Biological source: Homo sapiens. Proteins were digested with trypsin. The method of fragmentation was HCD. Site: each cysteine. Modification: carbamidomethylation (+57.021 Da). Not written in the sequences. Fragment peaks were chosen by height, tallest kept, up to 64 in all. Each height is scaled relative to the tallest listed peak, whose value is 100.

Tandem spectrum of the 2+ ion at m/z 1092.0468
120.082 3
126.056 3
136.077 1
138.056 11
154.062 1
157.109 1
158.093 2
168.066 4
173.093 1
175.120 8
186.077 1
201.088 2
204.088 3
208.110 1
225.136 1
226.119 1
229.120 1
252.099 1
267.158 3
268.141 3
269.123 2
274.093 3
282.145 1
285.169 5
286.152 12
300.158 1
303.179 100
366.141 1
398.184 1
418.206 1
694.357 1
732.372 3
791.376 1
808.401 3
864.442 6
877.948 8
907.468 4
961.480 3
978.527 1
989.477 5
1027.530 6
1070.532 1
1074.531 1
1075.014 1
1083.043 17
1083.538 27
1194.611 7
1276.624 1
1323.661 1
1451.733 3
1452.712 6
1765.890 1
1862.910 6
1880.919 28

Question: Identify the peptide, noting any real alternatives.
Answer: {"EAVEFRQETSVVNYIDQR": "firm, 99%"}

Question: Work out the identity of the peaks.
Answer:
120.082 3 F immonium
126.056 3 none
136.077 1 Y immonium
138.056 11 none
154.062 1 none
157.109 1 y1-H2O
158.093 2 y1-NH3
168.066 4 none
173.093 1 a2
175.120 8 y1
186.077 1 none
201.088 2 b2
204.088 3 none
208.110 1 none
225.136 1 none
226.119 1 none
229.120 1 internal VE
252.099 1 none
267.158 3 none
268.141 3 none
269.123 2 none
274.093 3 none
282.145 1 b3-H2O
285.169 5 y2-H2O
286.152 12 y2-NH3
300.158 1 b3
303.179 100 y2
366.141 1 none
398.184 1 none
418.206 1 y3
694.357 1 y5
732.372 3 b6
791.376 1 y6-NH3
808.401 3 y6
864.442 6 none
877.948 8 y14^2+
907.468 4 y7
961.480 3 a8
978.527 1 none
989.477 5 b8
1027.530 6 y17^2+
1070.532 1 none
1074.531 1 none
1075.014 1 none
1083.043 17 p-H2O^2+
1083.538 27 p-NH3^2+
1194.611 7 y10
1276.624 1 b11
1323.661 1 y11
1451.733 3 y12
1452.712 6 none
1765.890 1 b15
1862.910 6 b16-H2O
1880.919 28 b16